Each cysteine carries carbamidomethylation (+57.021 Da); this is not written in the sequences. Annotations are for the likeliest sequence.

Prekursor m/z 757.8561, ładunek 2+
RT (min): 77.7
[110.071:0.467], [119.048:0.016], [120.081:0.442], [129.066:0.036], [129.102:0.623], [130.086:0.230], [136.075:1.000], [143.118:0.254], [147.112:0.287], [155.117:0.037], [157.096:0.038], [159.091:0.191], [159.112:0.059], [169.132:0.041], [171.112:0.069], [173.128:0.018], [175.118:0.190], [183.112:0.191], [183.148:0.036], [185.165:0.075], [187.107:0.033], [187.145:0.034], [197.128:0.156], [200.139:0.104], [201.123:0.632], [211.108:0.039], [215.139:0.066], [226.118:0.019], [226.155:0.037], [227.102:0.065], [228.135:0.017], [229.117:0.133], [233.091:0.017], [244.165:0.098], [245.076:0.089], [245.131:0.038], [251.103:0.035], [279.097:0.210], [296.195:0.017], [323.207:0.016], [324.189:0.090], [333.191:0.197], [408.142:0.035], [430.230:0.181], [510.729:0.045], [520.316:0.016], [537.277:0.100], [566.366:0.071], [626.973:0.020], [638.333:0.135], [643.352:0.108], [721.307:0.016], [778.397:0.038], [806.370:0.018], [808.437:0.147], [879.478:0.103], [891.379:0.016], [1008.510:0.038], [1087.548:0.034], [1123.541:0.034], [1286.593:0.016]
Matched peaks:
- y1 +K, 147.112
- y2 +W, 333.191
- y4 +GF, 537.277
- y5 +T, 638.333
- y7 +GI, 808.437
- y8 +A, 879.478
- y9 +E, 1008.510
- y10 +D, 1123.541
- y11 +Y, 1286.593
- b2 +EV, 229.117
- y1-18, 129.102
- y1-17, 130.086
- b2-18, 211.108
- a2, 201.123
- internal AG, 129.066
- internal GI-28, 143.118
- internal GI, 171.112
- internal IT-28, 187.145
- internal IT-18, 197.128
- internal IT, 215.139
- internal DE, 245.076
- internal YD-28, 251.103
- internal YD, 279.097
- internal YDE, 408.142
- Imm-F, 120.081
- Imm-Y, 136.075
- Imm-W, 159.091
Match: EVYDEAGITGFWK, 0.90
Modifications: none
Cleavages seen: 9 of 12

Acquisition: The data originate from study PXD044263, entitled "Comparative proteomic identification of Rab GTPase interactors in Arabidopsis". The sample material stems from Arabidopsis thaliana. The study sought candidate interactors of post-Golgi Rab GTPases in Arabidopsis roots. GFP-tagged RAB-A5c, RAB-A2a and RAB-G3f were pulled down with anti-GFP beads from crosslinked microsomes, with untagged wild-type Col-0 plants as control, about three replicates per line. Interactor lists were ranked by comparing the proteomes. Conditions of this sample: strain: Col-0; material: roots; treatment: naphthyl acetic acid; dose: 5 µM; time: 3 days after treatment (17 days growth); medium: 0.3x Murashige and Skoog, 1% sucrose, liquid; extract: anti-GFP co-immunoprecipitation of crosslinked microsomes. Proteins were cut into peptides with trypsin. Acquisition was done on Q Exactive.